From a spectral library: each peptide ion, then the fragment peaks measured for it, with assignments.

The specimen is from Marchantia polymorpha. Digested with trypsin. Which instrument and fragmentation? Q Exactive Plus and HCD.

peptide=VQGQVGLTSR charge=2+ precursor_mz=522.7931
101.071 : 68 = Q immonium
102.055 : 80
117.102 : 248
120.081 : 130
129.102 : 110 = int VG-CO
130.086 : 50
136.075 : 225
147.112 : 123
157.097 : 34 = int VG
173.128 : 145
175.119 : 96 = y1+
185.165 : 32
186.087 : 69 = int QG
187.144 : 62
194.080 : 43
200.139 : 53 = a2+
201.123 : 199
207.113 : 29
211.107 : 182 = b2-NH3+
228.134 : 347 = b2+
231.112 : 126
244.165 : 139
248.139 : 34
249.160 : 31
259.107 : 49
262.151 : 31 = y2+
267.116 : 74
283.140 : 52
285.155 : 73 = b3+
297.119 : 92
302.182 : 35
314.145 : 35 = int QGQ
358.209 : 34
363.197 : 80 = y3+
396.186 : 32 = b4-NH3+
413.216 : 60 = b4+
464.253 : 161 = y9-H2O++
473.261 : 31 = y9++
476.281 : 37 = y4+
490.238 : 47
501.207 : 32
505.276 : 63
513.753 : 152
526.298 : 152
531.291 : 32
533.303 : 370 = y5+
579.292 : 32
632.371 : 243 = y6+
640.340 : 43
659.344 : 38
680.333 : 35
749.363 : 53
760.432 : 69 = y7+
769.380 : 56
783.339 : 42
800.427 : 50 = y8-NH3+
814.397 : 29
815.398 : 48
817.451 : 999 = y8+
831.420 : 30
843.401 : 93
844.438 : 33
928.483 : 87 = y9-NH3+
945.511 : 43 = y9+
Confidence: very strong

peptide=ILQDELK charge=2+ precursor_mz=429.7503
101.071 : 35 = Q immonium
102.055 : 28 = E immonium
103.055 : 31
120.081 : 999
129.102 : 113 = y1-H2O+
130.086 : 52 = y1-NH3+
136.076 : 220
143.118 : 24
147.113 : 126 = y1+
162.091 : 60
167.056 : 45
171.113 : 31
175.119 : 51
185.165 : 226
186.123 : 29
197.128 : 57
199.180 : 403 = a2+
201.123 : 31
207.113 : 201
213.160 : 90
214.118 : 34
223.108 : 30
227.175 : 83 = b2+
229.118 : 32
235.108 : 43
242.150 : 46
244.093 : 28
248.160 : 104
251.103 : 25
258.145 : 26
260.197 : 83 = y2+
267.099 : 27
316.149 : 37
331.198 : 26
359.028 : 232
371.231 : 40 = y3-H2O+
373.136 : 56 = int QDE
379.201 : 28
380.196 : 42
389.239 : 41 = y3+
391.195 : 23
395.196 : 52
416.261 : 22
444.280 : 23
468.209 : 27
486.217 : 57 = int LQDE
504.268 : 102 = y4+
508.280 : 56
517.310 : 58
537.265 : 31
559.309 : 55
575.314 : 42
607.316 : 28
614.315 : 109 = y5-H2O+
615.299 : 162 = y5-NH3+
616.310 : 22
623.307 : 105
630.386 : 32
632.324 : 295 = y5+
646.348 : 360
694.345 : 64
710.338 : 198
745.409 : 391 = y6+
759.386 : 29
Confidence: very strong